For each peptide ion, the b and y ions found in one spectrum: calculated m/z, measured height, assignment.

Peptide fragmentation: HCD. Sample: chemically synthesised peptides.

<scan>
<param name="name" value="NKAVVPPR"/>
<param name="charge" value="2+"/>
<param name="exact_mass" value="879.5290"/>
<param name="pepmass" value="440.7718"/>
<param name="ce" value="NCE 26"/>
<MZ>175.119 243.145 314.182 369.224 383.750 413.251 468.293 512.319 567.361 638.398</MZ>
<rel>3 22 19 27 9 9 36 8 58 100</rel>
<label>"y1" "b2" "b3" "y3" "y7 2+" "b4" "y4" "b5" "y5" "y6"</label>
</scan>

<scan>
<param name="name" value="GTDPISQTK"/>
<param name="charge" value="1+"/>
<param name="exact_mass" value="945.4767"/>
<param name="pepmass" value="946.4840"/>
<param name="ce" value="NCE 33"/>
<MZ>147.113 248.160 274.103 371.156 376.219 463.251 484.240 571.272 576.335 673.388 699.331 788.415 800.378</MZ>
<rel>2 11 5 17 10 61 9 8 4 100 11 7 6</rel>
<label>"y1" "y2" "b3" "b4" "y3" "y4" "b5" "b6" "y5" "y6" "b7" "y7" "b8"</label>
</scan>

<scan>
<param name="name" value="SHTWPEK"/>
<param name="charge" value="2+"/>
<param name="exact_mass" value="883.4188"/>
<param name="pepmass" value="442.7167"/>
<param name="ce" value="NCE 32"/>
<MZ>147.113 225.098 276.155 326.146 373.208 399.201 512.225 559.287 609.278 660.335 738.321</MZ>
<rel>52 100 11 30 100 16 15 17 1 19 4</rel>
<label>"y1" "b2" "y2" "b3" "y3" "y6 2+" "b4" "y4" "b5" "y5" "b6"</label>
</scan>

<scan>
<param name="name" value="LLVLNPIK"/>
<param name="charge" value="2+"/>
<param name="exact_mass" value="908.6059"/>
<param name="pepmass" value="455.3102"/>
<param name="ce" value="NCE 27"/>
<MZ>147.113 227.175 260.197 292.692 326.244 342.226 357.250 398.768 439.328 471.293 553.371 584.377 683.445 763.508 796.529</MZ>
<rel>4 56 1 1 6 3 25 2 1 12 1 29 100 1 18</rel>
<label>"y1" "b2" "y2" "y5 2+" "b3" "y6 2+" "y3" "y7 2+" "b4" "y4" "b5" "y5" "y6" "b7" "y7"</label>
</scan>

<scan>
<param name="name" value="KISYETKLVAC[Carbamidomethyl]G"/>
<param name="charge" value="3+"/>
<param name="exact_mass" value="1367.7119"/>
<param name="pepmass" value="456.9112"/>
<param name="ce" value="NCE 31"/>
<MZ>236.070 242.186 307.107 329.218 482.279 492.282 531.813 567.332 621.324 722.372 850.467 963.551</MZ>
<rel>100 30 16 21 28 13 26 16 32 49 40 21</rel>
<label>"y2" "b2" "y3" "b3" "b8 2+" "b4" "b9 2+" "b10 2+" "b5" "b6" "b7" "b8"</label>
</scan>

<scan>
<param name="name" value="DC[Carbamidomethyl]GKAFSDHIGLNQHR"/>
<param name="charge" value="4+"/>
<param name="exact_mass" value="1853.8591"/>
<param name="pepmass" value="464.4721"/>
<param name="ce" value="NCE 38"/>
<MZ>156.593 175.119 220.622 231.094 276.065 277.643 312.178 334.185 362.696 419.238 440.236 461.181 487.768 509.706 532.218 554.279 588.797 594.759 651.301 667.363 697.850 724.385 766.319 837.469 881.346 1018.405</MZ>
<rel>9 99 9 10 23 7 54 8 18 13 51 9 20 25 10 37 13 12 6 15 16 100 6 30 19 8</rel>
<label>"y2 2+" "y1" "y3 2+" "b4 2+" "b2" "y4 2+" "y2" "y5 2+" "y6 2+" "y7 2+" "y3" "b4" "y8 2+" "b9 2+" "b5" "y4" "y10 2+" "b11 2+" "b12 2+" "y5" "y12 2+" "y6" "b7" "y7" "b8" "b9"</label>
</scan>

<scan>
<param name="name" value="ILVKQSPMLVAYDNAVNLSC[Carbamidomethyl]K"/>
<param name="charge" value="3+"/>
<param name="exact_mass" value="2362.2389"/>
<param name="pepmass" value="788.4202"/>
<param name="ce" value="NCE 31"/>
<MZ>147.113 227.175 307.143 326.244 383.745 394.175 449.265 505.807 507.260 555.341 582.397 590.860 592.274 621.302 669.429 720.371 729.905 791.408 822.445 897.523 905.451 1010.607 1020.478 1109.675 1180.712 1183.541 1254.578 1353.647</MZ>
<rel>19 51 37 11 17 65 25 62 28 25 11 7 5 75 22 56 3 31 10 100 45 71 56 16 14 64 44 13</rel>
<label>"y1" "b2" "y2" "b3" "b7 2+" "y3" "b8 2+" "b9 2+" "y4" "b10 2+" "b5" "b11 2+" "y10 2+" "y5" "b6" "y6" "b13 2+" "y7" "b15 2+" "b8" "y8" "b9" "y9" "b10" "b11" "y10" "y11" "y12"</label>
</scan>

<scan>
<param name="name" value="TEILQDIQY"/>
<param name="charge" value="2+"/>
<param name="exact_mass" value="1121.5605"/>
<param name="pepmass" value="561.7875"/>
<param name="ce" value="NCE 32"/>
<MZ>182.081 231.098 310.140 344.182 457.266 585.324 700.351</MZ>
<rel>100 51 15 56 25 8 48</rel>
<label>"y1" "b2" "y2" "b3" "b4" "b5" "b6"</label>
</scan>

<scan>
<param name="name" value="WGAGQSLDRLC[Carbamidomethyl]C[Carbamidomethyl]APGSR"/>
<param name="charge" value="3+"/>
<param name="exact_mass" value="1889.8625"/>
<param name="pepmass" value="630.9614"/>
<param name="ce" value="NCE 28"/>
<MZ>175.119 208.616 244.108 315.145 372.167 416.225 487.262 500.225 538.758 596.271 622.796 647.293 652.814 696.330 760.359 788.870 807.324 824.388 852.899 920.408 971.469</MZ>
<rel>2 2 18 8 3 11 3 2 11 11 1 6 12 42 14 61 5 51 100 1 3</rel>
<label>"y1" "y4 2+" "b2" "b3" "b4" "y4" "y5" "b5" "y9 2+" "y10 2+" "b11 2+" "y6" "y11 2+" "y12 2+" "y13 2+" "y14 2+" "y7" "y15 2+" "y16 2+" "y8" "b9"</label>
</scan>

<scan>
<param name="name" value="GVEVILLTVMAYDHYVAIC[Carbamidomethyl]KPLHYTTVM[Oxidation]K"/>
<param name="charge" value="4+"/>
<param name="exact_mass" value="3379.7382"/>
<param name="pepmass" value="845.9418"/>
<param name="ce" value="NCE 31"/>
<MZ>147.113 157.097 286.140 294.148 385.208 498.292 553.289 611.376 697.352 758.375 789.413 819.730 852.753 886.436 895.434 902.471 920.478 924.130 961.825 999.520 1046.521 1075.557 1105.571 1128.053 1138.594 1163.572 1229.092 1278.626 1329.150 1385.692 1393.697</MZ>
<rel>69 75 100 15 55 39 10 12 12 11 8 19 14 46 18 9 10 33 10 14 19 10 36 21 10 23 42 28 20 17 11</rel>
<label>"y1" "b2" "b3" "y2" "b4" "b5" "y9 2+" "b6" "y11 2+" "y6" "y13 2+" "y20 3+" "y21 3+" "y22 3+" "y7" "b16 2+" "y15 2+" "y23 3+" "y24 3+" "y25 3+" "y17 2+" "y27 3+" "y9" "y18 2+" "b20 2+" "y19 2+" "y20 2+" "y21 2+" "y22 2+" "y23 2+" "y11"</label>
</scan>

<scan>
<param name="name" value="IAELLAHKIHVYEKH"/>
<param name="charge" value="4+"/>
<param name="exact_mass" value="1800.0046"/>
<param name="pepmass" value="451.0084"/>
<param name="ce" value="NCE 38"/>
<MZ>156.077 185.128 284.172 314.171 397.552 406.706 413.214 427.255 458.926 496.621 527.296 576.278 595.825 631.344 675.346 687.886 744.428 812.405 876.530 925.489 1053.584 1190.643</MZ>
<rel>100 8 9 16 2 3 4 2 2 1 4 11 8 8 6 4 2 7 1 6 4 1</rel>
<label>"y1" "b2" "y2" "b3" "y9 3+" "y6 2+" "y3" "b4" "y11 3+" "y12 3+" "y8 2+" "y4" "y9 2+" "y10 2+" "y5" "y11 2+" "y12 2+" "y6" "b8" "y7" "y8" "y9"</label>
</scan>